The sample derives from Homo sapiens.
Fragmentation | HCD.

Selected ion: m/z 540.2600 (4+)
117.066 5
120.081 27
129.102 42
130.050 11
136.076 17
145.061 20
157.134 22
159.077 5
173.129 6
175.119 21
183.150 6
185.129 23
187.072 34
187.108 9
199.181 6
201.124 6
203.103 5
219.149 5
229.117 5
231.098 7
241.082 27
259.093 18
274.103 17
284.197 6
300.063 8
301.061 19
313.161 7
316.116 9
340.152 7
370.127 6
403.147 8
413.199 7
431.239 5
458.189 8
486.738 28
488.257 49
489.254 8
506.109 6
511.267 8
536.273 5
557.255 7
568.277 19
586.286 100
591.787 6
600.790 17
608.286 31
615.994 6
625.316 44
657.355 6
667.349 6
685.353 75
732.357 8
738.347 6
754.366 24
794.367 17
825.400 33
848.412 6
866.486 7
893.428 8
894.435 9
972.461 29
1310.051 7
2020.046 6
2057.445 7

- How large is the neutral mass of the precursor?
  Applying (m/z − 1.00728) × 4 yields 2157.011 Da.

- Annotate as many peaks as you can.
  175.119 is y1 +R, 431.239 is y4 +GQA, 488.257 is y5 +G, 625.316 is y6 +H, 313.161 is y6²⁺, 754.366 is y7 +E, 825.400 is y8 +A, 413.199 is y8²⁺, 972.461 is y9 +F, 486.738 is y9²⁺, 536.273 is y10²⁺ +V, 600.790 is y11²⁺ +E, 586.286 is b6, 685.353 is b7 +V, 608.286 is y6-NH3, 591.787 is y11-H2O²⁺, 568.277 is b6-H2O, 667.349 is b7-H2O, 657.355 is a7, 117.066 is int(SG-CO), 145.061 is int(SG), 159.077 is int(EG-CO), 187.072 is int(EG), 187.108 is int(VS), 201.124 is int(EV-CO), 229.117 is int(EV), 231.098 is int(EE-CO), 241.082 is int(EE-H2O), 259.093 is int(EE), 274.103 is int(SGE), 316.116 is int(GEE), 403.147 is int(SGEE), 120.081 is F immonium

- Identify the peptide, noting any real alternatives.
  KVGDEGVSGEEVFAEHGGQAR
Confidence: 99%